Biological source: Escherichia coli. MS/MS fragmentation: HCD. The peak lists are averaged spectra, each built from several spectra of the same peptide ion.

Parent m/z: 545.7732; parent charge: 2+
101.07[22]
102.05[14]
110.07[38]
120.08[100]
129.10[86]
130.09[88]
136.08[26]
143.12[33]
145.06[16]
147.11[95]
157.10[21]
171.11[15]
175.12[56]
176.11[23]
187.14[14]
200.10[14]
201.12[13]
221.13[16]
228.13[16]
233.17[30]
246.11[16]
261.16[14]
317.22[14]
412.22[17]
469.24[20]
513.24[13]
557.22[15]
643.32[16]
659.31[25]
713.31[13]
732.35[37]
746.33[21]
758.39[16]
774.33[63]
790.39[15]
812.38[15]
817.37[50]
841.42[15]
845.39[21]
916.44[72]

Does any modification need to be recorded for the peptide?
Yes, the following: a sodium ion in place of a proton on E7.

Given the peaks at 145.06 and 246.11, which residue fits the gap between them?
Subtraction gives 101.05, which matches the residue mass of threonine (T) (101.05).

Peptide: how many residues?
10 amino acid residues.

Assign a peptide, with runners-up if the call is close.
#1 SGTLTYEAVK + a sodium ion in place of a proton (+21.982 Da) (site open) (99%)

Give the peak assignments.
y1 at 147.11 | y3 at 317.22 | y6 at 732.35 | b2 at 145.06 | b3 at 246.11 | b7 at 774.33 | y1-H2O at 129.10 | y1-NH3 at 130.09 | a7 at 746.33 | Y immonium at 136.08

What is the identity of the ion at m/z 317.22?
At m/z 317.22 the ion is y3, which denotes the last 3 residues (AVK), charge 1+.